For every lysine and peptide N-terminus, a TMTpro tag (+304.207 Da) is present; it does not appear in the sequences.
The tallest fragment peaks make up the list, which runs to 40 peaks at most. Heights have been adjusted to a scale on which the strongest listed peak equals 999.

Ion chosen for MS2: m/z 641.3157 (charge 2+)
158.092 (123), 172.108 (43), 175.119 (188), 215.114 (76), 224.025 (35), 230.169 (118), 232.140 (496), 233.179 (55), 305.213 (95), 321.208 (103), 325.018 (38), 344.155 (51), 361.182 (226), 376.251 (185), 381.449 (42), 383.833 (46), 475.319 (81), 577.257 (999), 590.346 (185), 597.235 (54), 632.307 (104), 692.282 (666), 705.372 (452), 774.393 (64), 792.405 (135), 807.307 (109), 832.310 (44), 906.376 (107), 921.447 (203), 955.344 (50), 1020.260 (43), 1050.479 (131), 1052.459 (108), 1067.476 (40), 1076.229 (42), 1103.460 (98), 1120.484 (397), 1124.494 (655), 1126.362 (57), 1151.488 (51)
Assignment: AVDDSEEGR (99%)
Modifications: only the fixed ones; Precursor mass error: -0.1 ppm; Bonds covered: 8 of 8; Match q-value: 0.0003; From protein: Cardiomyopathy-associated protein 5 (Cmya5, Q70KF4); Protein's organism: Mus musculus; Measured neutral mass: 1280.617 Da
Ions assigned:
158.092 123 y1-NH3
172.108 43 ?
175.119 188 y1
215.114 76 y2-NH3
224.025 35 ?
230.169 118 ?
232.140 496 y2
233.179 55 ?
305.213 95 intact tag
321.208 103 ?
325.018 38 ?
344.155 51 y3-NH3
361.182 226 y3
376.251 185 b1
381.449 42 ?
383.833 46 ?
475.319 81 b2
577.257 999 y5
590.346 185 b3
597.235 54 ?
632.307 104 parent-H2O 2+
692.282 666 y6
705.372 452 b4
774.393 64 b5-H2O
792.405 135 b5
807.307 109 y7
832.310 44 ?
906.376 107 y8
921.447 203 b6
955.344 50 ?
1020.260 43 ?
1050.479 131 b7
1052.459 108 ?
1067.476 40 ?
1076.229 42 ?
1103.460 98 ?
1120.484 397 ?
1124.494 655 ?
1126.362 57 ?
1151.488 51 ?

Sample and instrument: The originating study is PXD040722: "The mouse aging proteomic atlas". The sample under study is from Mus musculus. Digest: trypsin. Instrument used: Orbitrap Fusion Lumos.